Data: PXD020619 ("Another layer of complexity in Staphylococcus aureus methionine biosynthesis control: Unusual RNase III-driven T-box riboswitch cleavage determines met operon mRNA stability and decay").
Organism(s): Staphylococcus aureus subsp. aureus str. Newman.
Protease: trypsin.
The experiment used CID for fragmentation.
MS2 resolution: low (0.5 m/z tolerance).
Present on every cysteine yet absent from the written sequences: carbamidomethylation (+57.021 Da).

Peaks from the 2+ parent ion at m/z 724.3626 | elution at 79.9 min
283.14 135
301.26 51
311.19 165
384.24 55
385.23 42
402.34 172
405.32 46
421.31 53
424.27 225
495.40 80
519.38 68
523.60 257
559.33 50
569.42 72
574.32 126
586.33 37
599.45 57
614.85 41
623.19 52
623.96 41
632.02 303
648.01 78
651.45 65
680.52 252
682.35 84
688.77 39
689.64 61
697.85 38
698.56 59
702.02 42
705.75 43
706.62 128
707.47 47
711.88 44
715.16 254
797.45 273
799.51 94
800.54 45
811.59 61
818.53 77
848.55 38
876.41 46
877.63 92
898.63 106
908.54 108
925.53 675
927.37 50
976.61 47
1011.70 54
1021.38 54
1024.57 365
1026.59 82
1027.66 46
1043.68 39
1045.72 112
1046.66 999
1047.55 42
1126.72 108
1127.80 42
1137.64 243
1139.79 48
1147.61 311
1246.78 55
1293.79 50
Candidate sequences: {"SNVTPMMQQYLK(+8)": "99%"}
Modified residues: a heavy SILAC label on K12; Formula: C56[13C]6H102N14[15N]2O19S2; Precursor error: +1.1 ppm; Bonds covered: 6 of 11; Species: Staphylococcus aureus
Annotation:
283.14 135 b3-H2O
301.26 51 b3
311.19 165 unassigned
384.24 55 b4-H2O
385.23 42 unassigned
402.34 172 b4
405.32 46 unassigned
421.31 53 unassigned
424.27 225 unassigned
495.40 80 unassigned
519.38 68 unassigned
523.60 257 unassigned
559.33 50 y4
569.42 72 unassigned
574.32 126 y9(2+)
586.33 37 unassigned
599.45 57 unassigned
614.85 41 unassigned
623.19 52 unassigned
623.96 41 unassigned
632.02 303 unassigned
648.01 78 unassigned
651.45 65 unassigned
680.52 252 unassigned
682.35 84 unassigned
688.77 39 unassigned
689.64 61 unassigned
697.85 38 unassigned
698.56 59 unassigned
702.02 42 unassigned
705.75 43 unassigned
706.62 128 unassigned
707.47 47 unassigned
711.88 44 unassigned
715.16 254 unassigned
797.45 273 unassigned
799.51 94 unassigned
800.54 45 unassigned
811.59 61 unassigned
818.53 77 y6
848.55 38 unassigned
876.41 46 unassigned
877.63 92 unassigned
898.63 106 unassigned
908.54 108 unassigned
925.53 675 unassigned
927.37 50 unassigned
976.61 47 unassigned
1011.70 54 unassigned
1021.38 54 unassigned
1024.57 365 unassigned
1026.59 82 unassigned
1027.66 46 unassigned
1043.68 39 unassigned
1045.72 112 unassigned
1046.66 999 y8
1047.55 42 y8 13C
1126.72 108 unassigned
1127.80 42 unassigned
1137.64 243 unassigned
1139.79 48 unassigned
1147.61 311 y9
1246.78 55 y10
1293.79 50 b11